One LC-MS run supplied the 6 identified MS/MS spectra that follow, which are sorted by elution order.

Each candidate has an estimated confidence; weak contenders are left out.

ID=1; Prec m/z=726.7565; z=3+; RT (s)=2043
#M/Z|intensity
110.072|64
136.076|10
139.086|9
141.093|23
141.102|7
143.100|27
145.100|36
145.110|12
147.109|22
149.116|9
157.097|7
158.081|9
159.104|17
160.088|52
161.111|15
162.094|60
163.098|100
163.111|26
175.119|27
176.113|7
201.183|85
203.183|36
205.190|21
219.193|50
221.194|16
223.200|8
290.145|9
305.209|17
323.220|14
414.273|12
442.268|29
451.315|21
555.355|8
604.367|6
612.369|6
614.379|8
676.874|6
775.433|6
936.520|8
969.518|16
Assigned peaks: 451.315 [y1 +K[iTRAQ8plex]] | 614.379 [y2 +Y] | 969.518 [y5 +PEE] | 442.268 [b1 +[iTRAQ8plex]-H] | 555.355 [b2 +L] | 612.369 [b3 +G] | 775.433 [b4 +Y] | 604.367 [b5²⁺ +K[iTRAQ8plex]] | 414.273 [a1] | 110.072 [imm H] | 136.076 [imm Y] | 305.209 [whole tag]
Top candidate: [iTRAQ8plex]-HLGYK[iTRAQ8plex]PEEYK[iTRAQ8plex] isolated at M+2 (very likely)

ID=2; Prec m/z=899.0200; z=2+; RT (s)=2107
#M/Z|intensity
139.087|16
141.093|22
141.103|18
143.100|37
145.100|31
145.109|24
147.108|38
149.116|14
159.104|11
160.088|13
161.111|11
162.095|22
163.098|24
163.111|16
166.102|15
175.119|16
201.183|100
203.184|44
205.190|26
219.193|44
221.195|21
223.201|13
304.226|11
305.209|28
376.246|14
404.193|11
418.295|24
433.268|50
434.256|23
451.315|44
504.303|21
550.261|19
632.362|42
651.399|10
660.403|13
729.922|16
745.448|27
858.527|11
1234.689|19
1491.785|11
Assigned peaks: 451.315 [y1 +K[iTRAQ8plex]] | 651.399 [y3 +AE] | 433.268 [b1 +[iTRAQ8plex]-Q] | 504.303 [b2 +A] | 632.362 [b3 +Q] | 745.448 [b4 +I] | 858.527 [b5 +L] | 305.209 [whole tag]
Top candidate: [iTRAQ8plex]-QAQILASEAEK[iTRAQ8plex] isolated at M+1 (near certain)

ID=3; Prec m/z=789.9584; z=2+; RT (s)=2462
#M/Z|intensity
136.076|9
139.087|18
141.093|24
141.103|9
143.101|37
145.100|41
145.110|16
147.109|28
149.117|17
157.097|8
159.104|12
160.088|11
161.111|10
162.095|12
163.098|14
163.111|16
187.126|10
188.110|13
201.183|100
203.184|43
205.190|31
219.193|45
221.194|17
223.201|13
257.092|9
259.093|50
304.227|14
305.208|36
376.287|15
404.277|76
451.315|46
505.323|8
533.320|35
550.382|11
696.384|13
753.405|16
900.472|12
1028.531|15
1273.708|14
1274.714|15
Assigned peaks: 451.315 [y1 +K[iTRAQ8plex]] | 550.382 [y2 +V] | 404.277 [b1 +[iTRAQ8plex]-V] | 533.320 [b2 +E] | 696.384 [b3 +Y] | 753.405 [b4 +G] | 900.472 [b5 +F] | 1028.531 [b6 +Q] | 376.287 [a1] | 505.323 [a2] | 136.076 [imm Y] | 305.208 [whole tag]
Top candidate: [iTRAQ8plex]-VEYGFQVK[iTRAQ8plex] isolated at M+1 (near certain)

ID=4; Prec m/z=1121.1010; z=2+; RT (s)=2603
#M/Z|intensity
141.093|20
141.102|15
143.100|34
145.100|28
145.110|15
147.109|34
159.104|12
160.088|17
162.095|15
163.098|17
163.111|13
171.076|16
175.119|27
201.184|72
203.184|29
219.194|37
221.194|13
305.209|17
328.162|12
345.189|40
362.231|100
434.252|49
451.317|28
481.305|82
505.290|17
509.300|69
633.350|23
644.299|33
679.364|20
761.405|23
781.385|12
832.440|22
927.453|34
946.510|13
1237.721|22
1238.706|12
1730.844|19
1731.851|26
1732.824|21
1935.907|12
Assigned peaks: 451.317 [y1 +K[iTRAQ8plex]] | 434.252 [b1 +[iTRAQ8plex]-E] | 505.290 [b2 +A] | 633.350 [b3 +Q] | 761.405 [b4 +Q] | 832.440 [b5 +A] | 305.209 [whole tag]
Top candidate: [iTRAQ8plex]-EAQQALGSAAADATEAK[iTRAQ8plex] isolated at M+1 (very likely)

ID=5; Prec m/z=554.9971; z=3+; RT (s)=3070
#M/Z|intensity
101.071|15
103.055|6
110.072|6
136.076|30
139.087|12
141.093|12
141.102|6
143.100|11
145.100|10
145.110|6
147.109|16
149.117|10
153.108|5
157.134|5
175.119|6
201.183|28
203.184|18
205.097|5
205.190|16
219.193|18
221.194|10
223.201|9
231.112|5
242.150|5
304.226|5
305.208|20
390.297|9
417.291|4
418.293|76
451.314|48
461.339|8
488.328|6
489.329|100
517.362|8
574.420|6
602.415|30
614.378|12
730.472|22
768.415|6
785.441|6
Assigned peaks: 451.314 [y1 +K[iTRAQ8plex]] | 614.378 [y2 +Y] | 785.441 [y4 +GN] | 418.293 [b1 +[iTRAQ8plex]-L] | 489.329 [b2 +A] | 602.415 [b3 +I] | 730.472 [b4 +Q] | 768.415 [y4-NH3] | 390.297 [a1] | 461.339 [a2] | 574.420 [a3] | 205.097 [internal FG] | 242.150 [internal IQ] | 101.071 [imm Q] | 136.076 [imm Y] | 305.208 [whole tag]
Top candidate: [iTRAQ8plex]-LAIQFGNYK[iTRAQ8plex] isolated at M+1 (near certain)

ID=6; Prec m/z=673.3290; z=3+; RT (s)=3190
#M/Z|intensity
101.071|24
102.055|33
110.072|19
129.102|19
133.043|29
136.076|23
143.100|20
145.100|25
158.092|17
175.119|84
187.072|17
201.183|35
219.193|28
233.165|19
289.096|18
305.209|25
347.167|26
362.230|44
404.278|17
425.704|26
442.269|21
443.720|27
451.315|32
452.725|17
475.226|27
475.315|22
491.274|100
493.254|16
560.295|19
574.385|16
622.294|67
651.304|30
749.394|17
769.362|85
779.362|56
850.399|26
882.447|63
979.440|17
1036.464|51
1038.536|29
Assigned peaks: 175.119 [y1 +R] | 347.167 [y3 +GD] | 475.226 [y4 +Q] | 622.294 [y5 +F] | 769.362 [y6 +F] | 882.447 [y7 +L] | 1038.536 [y9 +GV] | 362.230 [b1 +[iTRAQ8plex]-G] | 491.274 [b2 +E] | 651.304 [b3 +C[Carbamidomethyl]] | 779.362 [b4 +Q] | 850.399 [b5 +A] | 979.440 [b6 +E] | 1036.464 [b7 +G] | 158.092 [y1-NH3] | 187.072 [internal EG] | 289.096 [internal C[Carbamidomethyl]Q] | 101.071 [imm Q] | 102.055 [imm E] | 133.043 [imm C(cam)]
Top candidate: [iTRAQ8plex]-GEC[Carbamidomethyl]QAEGVLFFQGDR isolated at M+1 (near certain)

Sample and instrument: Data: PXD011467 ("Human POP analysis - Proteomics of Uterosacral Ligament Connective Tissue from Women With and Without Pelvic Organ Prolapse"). Sample organism: Homo sapiens. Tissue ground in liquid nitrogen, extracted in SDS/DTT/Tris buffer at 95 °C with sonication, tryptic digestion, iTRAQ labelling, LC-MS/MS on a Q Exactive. Sample conditions: material: uterosacral ligament connective tissue. Enzymatic digestion was performed using trypsin. Tandem mass spectra were obtained on Q Exactive.